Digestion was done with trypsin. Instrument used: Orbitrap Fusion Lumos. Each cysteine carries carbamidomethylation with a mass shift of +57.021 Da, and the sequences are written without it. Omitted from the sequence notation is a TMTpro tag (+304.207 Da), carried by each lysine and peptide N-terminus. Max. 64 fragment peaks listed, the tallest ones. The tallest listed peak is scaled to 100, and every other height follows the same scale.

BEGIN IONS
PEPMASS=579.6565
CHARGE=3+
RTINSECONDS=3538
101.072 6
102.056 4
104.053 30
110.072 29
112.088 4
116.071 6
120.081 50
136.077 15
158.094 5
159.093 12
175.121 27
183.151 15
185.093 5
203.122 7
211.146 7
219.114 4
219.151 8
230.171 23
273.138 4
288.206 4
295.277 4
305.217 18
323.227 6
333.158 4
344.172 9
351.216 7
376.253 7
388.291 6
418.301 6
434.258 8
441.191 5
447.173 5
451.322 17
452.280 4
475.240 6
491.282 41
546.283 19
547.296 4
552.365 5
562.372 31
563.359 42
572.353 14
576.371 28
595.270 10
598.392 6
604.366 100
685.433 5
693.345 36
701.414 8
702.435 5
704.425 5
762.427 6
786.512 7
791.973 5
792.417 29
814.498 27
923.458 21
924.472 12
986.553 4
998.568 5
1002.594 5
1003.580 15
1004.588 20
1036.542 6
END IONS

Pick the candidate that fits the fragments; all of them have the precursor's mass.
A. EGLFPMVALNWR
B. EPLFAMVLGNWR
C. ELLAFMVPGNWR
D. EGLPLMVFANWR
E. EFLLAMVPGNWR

D, EGLPLMVFANWR. Compare the matched b and y ions: 5 for A, 3 for B, 3 for C, 12 for D and 3 for E.

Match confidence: near certain
Labelled peaks:
102.056	imm. E
104.053	imm. M
112.088	imm. R-NH3
120.081	imm. F
158.094	y1-NH3
159.093	imm. W
175.121	y1
183.151	internal LP-CO
211.146	internal LP
219.114	internal FA
305.217	whole tag
333.158	internal FAN
344.172	y2-NH3
434.258	b1
475.240	y3
491.282	b2
546.283	y4
576.371	a3
604.366	b3
693.345	y5
701.414	b4
792.417	y6
814.498	b5
923.458	y7
1036.542	y8